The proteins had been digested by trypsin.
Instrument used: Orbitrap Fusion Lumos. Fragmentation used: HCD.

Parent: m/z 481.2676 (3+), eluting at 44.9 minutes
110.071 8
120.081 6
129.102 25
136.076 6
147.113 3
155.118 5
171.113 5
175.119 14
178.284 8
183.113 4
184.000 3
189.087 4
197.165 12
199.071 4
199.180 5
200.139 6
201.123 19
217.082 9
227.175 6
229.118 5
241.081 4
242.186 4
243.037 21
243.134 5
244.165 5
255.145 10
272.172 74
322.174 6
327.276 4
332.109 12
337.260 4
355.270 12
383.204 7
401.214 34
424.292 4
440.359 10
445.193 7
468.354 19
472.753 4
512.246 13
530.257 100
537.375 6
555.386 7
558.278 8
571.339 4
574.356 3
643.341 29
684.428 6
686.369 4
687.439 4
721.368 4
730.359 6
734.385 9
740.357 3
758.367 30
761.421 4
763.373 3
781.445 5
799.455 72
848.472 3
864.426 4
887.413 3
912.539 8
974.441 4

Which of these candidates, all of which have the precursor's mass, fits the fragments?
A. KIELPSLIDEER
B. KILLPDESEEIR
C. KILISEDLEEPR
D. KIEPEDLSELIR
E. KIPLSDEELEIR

Answer: C, KILISEDLEEPR. Matching the b and y ions to the spectrum gives 2 for A, 5 for B, 16 for C, 2 for D and 2 for E.

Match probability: 99%
Identified fragments:
175.12 → y1
183.11 → int IS-H2O
189.09 → int SE-CO
199.07 → int SE-H2O
199.18 → int IL-CO
201.12 → int IS
217.08 → int SE
227.18 → int IL
229.12 → int DL
242.19 → b2
243.13 → int LE
255.15 → y2-NH3
272.17 → y2
322.17 → y5++
327.28 → a3
332.11 → int SED
337.26 → b3-H2O
355.27 → b3
383.20 → y3-H2O
401.21 → y3
440.36 → a4
445.19 → int ISED
468.35 → b4
512.25 → y4-H2O
530.26 → y4
537.38 → b5-H2O
555.39 → b5
643.34 → y5
684.43 → b6
740.36 → y6-H2O
758.37 → y6
781.45 → b7-H2O
799.46 → b7
887.41 → y7
912.54 → b8
974.44 → y8